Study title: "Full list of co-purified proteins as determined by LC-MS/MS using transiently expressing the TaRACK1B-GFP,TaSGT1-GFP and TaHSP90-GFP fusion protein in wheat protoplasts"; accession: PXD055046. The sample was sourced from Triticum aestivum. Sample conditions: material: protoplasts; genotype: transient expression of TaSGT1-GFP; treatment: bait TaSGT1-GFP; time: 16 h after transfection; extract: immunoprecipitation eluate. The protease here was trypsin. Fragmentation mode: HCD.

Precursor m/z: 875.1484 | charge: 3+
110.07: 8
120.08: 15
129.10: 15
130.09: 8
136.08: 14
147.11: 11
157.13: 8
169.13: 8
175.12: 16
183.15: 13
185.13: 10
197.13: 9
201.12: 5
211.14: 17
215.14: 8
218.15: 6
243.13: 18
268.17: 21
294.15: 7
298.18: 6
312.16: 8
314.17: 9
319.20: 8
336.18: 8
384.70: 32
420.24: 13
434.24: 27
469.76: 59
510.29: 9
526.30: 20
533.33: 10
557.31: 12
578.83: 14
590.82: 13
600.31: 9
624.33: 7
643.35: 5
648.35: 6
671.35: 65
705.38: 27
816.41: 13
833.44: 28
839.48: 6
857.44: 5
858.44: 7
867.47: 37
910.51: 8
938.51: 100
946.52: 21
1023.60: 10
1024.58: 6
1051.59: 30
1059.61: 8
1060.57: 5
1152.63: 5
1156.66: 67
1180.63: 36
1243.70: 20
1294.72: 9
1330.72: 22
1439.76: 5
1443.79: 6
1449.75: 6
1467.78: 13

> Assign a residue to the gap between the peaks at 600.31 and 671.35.
Spacing 71.04 -> alanine (A), residue mass 71.04.

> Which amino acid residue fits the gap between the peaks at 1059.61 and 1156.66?
A gap of 97.05 fits proline (P), residue mass 97.05.

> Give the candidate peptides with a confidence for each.
RGDGTLAPVAIELSSPLIQGDLTTAK (99%)

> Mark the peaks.
y1: 147.11
y2: 218.15
y3: 319.20
y4: 420.24
y5: 533.33
y6: 648.35
y7: 705.38
y8: 833.44
y9: 946.52
y10: 1059.61
y11: 1156.66
y11++: 578.83
y12: 1243.70
y13: 1330.72
b6: 600.31
b7: 671.35
b7++: 336.18
b8++: 384.70
b9: 867.47
b9++: 434.24
b10: 938.51
b10++: 469.76
b11: 1051.59
b11++: 526.30
b12: 1180.63
b12++: 590.82
b15: 1467.78
y1-H2O: 129.10
y1-NH3: 130.09
y2-NH3: 201.12
y8-NH3: 816.41
a7: 643.35
a9: 839.48
a10: 910.51
internal LA-CO: 157.13
internal PV-CO: 169.13
internal PL-CO: 183.15
internal LA: 185.13
internal PV: 197.13
internal PL: 211.14
internal TL: 215.14
internal IE: 243.13
internal APV: 268.17
internal SPL: 298.18
internal AIE: 314.17
internal PVAIE: 510.29
internal PLIQGD: 624.33